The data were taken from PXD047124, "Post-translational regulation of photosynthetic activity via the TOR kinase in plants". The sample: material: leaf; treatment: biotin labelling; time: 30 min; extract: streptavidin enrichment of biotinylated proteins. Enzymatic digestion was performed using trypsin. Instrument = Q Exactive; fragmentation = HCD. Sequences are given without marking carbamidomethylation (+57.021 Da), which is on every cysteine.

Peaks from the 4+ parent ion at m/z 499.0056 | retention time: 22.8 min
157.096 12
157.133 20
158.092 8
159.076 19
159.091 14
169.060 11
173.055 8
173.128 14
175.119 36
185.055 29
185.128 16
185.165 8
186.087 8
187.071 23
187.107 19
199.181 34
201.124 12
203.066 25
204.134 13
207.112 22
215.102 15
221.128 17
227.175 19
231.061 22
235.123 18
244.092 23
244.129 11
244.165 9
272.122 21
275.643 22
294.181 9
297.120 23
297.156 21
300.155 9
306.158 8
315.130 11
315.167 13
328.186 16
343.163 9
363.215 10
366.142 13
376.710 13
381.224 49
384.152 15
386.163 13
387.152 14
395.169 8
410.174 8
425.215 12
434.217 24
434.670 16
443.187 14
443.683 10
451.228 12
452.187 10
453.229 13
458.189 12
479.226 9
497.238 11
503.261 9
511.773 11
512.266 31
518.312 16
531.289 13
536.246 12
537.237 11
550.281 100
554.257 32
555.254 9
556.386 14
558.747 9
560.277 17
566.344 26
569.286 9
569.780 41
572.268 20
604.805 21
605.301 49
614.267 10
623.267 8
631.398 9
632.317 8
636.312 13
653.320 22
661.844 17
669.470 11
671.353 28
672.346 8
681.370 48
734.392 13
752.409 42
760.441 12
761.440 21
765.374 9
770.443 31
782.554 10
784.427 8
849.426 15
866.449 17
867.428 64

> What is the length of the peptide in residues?
A total of 20 residues.

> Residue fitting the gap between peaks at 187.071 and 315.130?
The separation is 128.059, consistent with glutamine (Q) at residue mass 128.059.

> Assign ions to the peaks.
381.224 y(3), 566.344 y(5), 681.370 y(6), 752.409 y(7), 376.710 y(7)^2+, 867.428 y(8), 434.217 y(8)^2+, 512.266 y(10)^2+, 569.780 y(11)^2+, 605.301 y(12)^2+, 661.844 y(13)^2+, 531.289 y(16)^3+, 187.071 b(2), 315.130 b(3), 572.268 b(6), 784.427 b(8), 363.215 y(3)-18, 849.426 y(8)-18, 425.215 y(8)-18^2+, 503.261 y(10)-18^2+, 169.060 b(2)-18, 297.120 b(3)-18, 384.152 b(4)-18, 497.238 b(5)-18, 554.257 b(6)-18, 653.320 b(7)-18, 159.076 a(2), 244.092 int(ADG), 300.155 int(IAD), 343.163 int(ADGV), 387.152 int(DGVD)

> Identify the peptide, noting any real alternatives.
EGQSIGVIADGVDAN[Deamidated]GKPHK [very strong, 99%]